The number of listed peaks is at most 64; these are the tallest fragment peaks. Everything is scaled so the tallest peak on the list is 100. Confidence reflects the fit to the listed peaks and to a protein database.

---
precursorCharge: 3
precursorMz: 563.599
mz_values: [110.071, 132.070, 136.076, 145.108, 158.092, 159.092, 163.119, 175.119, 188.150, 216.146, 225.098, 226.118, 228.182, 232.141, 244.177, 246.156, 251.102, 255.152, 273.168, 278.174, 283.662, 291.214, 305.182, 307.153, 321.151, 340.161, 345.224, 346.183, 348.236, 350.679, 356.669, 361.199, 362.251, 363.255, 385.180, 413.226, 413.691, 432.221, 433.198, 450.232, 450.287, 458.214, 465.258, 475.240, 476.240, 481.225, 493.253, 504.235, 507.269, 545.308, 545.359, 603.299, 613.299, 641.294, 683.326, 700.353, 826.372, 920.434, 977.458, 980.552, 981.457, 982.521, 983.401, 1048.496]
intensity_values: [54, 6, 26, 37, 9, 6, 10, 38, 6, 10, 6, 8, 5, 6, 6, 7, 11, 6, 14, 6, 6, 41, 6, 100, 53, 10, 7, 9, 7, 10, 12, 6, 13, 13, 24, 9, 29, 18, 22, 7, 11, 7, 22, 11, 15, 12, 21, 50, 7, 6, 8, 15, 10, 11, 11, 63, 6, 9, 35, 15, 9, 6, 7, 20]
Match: [iTRAQ4plex]-QC[Carbamidomethyl]AHAGGYPQNWR [confident]
Modified residues: an iTRAQ 4-plex tag on the N-terminus and carbamidomethylation on C2 | Molecular formula: C70[13C]3H105N24[15N]O20S | Calculated mass: 1687.7759 Da | Share of listed intensity explained: 58% | Backbone bonds with an ion: 12 of 12 | Source protein: Mucin-2 (Muc5b, E9Q5I3) | Protein's organism: Mus musculus | Precursor neutral mass: 1687.775 Da
Peak identities: 110.071: imm. H | 136.076: imm. Y | 145.108: intact tag | 158.092: y1-NH3 | 159.092: imm. W | 175.119: y1 | 226.118: internal PQ | 273.168: b1 | 321.151: b4(2+) | 340.161: internal PQN | 350.679: y5(2+) | 356.669: b5(2+) | 361.199: y2 | 385.180: b6(2+) | 413.691: b7(2+) | 433.198: b2 | 458.214: y3-NH3 | 475.240: y3 | 476.240: a3 | 504.235: b3 | 603.299: y4 | 613.299: a4 | 641.294: b4 | 683.326: y5-NH3 | 700.353: y5 | 826.372: b7 | 920.434: y7 | 977.458: y8 | 1048.496: y9

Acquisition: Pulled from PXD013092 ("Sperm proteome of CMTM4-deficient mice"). Origin (species): Mus musculus. Sample details: material: sperm; itraq mix: Cmtm4 knockout and wild type. The proteins underwent trypsin digestion. The instrument used was Q Exactive.